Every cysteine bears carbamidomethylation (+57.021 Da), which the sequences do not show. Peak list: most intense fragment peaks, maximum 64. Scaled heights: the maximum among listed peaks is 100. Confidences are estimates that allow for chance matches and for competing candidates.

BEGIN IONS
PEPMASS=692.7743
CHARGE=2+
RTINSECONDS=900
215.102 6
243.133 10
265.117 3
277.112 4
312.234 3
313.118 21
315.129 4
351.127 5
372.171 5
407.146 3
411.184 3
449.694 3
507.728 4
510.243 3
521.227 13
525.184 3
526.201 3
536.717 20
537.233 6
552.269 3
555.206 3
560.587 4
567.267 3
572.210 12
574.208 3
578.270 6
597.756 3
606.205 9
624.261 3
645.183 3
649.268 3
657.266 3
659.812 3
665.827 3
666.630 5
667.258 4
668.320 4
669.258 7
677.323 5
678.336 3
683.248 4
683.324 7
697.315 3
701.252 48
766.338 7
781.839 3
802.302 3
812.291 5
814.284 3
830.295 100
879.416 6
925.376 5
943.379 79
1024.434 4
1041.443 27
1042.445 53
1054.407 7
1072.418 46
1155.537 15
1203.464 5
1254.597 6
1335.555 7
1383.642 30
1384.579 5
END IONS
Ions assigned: 313.12: y2, 572.21: b5, 701.25: b6, 351.13: b6^2, 830.30: b7, 943.38: b8, 1072.42: b9, 536.72: b9^2, 1203.46: b10, 537.23: y4-H2O, 683.25: b6-H2O, 812.29: b7-H2O, 925.38: b8-H2O, 1054.41: b9-H2O, 802.30: a7, 243.13: int(EL)
Potential peptides:
#1 HSMSEEELEMY (0.99)
PTMs: none
Theoretical neutral mass: 1383.5323 Da
Explained intensity: 55%
Cleavages seen: 6 of 10
Protein: Probable mannosyltransferase KTR4 (KTR4, P38131)
Residues: 454-464
Protein's organism: Saccharomyces cerevisiae
Residues the ladder does not order: H1-E5

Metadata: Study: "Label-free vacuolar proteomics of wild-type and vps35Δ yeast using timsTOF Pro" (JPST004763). Sample origin: Saccharomyces cerevisiae. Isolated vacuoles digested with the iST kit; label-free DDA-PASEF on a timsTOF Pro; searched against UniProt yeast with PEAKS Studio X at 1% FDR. Recorded for this sample: strain: BY4741; material: isolated vacuoles; genotype: vps35 deletion; time: stationary phase. The protease used was trypsin. These spectra were measured on timsTOF Pro.